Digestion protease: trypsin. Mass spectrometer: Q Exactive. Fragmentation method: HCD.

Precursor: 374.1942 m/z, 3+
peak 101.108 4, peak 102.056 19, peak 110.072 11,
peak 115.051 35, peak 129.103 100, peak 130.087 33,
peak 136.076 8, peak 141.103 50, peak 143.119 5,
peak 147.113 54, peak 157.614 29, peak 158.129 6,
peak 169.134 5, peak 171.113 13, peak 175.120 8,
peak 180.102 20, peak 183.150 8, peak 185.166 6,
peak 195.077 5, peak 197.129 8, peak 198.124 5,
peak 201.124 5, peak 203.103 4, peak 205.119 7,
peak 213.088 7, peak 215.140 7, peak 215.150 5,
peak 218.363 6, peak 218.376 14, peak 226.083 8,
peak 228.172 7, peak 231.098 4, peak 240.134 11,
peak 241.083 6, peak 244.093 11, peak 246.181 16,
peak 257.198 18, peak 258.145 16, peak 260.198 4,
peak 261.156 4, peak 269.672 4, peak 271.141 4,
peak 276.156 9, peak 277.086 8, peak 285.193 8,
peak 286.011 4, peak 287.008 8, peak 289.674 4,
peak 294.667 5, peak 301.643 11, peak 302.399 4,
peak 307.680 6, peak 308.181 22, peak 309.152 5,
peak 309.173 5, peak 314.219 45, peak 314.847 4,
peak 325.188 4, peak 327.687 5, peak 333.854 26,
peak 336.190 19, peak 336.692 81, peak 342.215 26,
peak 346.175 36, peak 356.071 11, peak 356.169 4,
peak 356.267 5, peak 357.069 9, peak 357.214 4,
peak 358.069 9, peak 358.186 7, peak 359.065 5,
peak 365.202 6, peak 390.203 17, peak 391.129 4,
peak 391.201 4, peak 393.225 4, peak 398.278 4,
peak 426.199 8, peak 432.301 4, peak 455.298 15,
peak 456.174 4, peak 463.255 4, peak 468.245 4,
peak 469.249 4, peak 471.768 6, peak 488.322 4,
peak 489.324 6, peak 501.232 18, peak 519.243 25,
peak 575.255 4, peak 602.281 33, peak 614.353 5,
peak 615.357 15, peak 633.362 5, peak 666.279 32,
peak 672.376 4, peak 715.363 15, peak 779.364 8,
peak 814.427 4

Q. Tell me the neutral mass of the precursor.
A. 1119.561 Da, the result of (m/z minus 1.00728) times 3.

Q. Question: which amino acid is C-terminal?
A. The residue is lysine (K).

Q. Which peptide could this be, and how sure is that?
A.
- K(gg)VLM(ox)ENEK - 99%

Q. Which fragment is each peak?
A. {"immonium K": 101.108, "immonium E": 102.056, "y(1)-H2O": 129.103, "y(1)-NH3": 130.087, "y(1)": 147.113, "a(1)": 215.150, "y(2)-H2O": 258.145, "y(2)": 276.156, "a(2)": 314.219, "b(2)-NH3": 325.188, "b(2)": 342.215, "y(3)": 390.203, "int(M(ox)EN)": 391.129, "b(3)": 455.298, "y(4)-H2O": 501.232, "y(4)": 519.243, "y(5)-CH4SO": 602.281, "y(5)": 666.279, "y(6)-CH4SO": 715.363, "y(6)": 779.364}

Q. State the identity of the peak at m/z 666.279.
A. For m/z 666.279, the assignment is y(5): the last 5 residues (MENEK), charge 1+.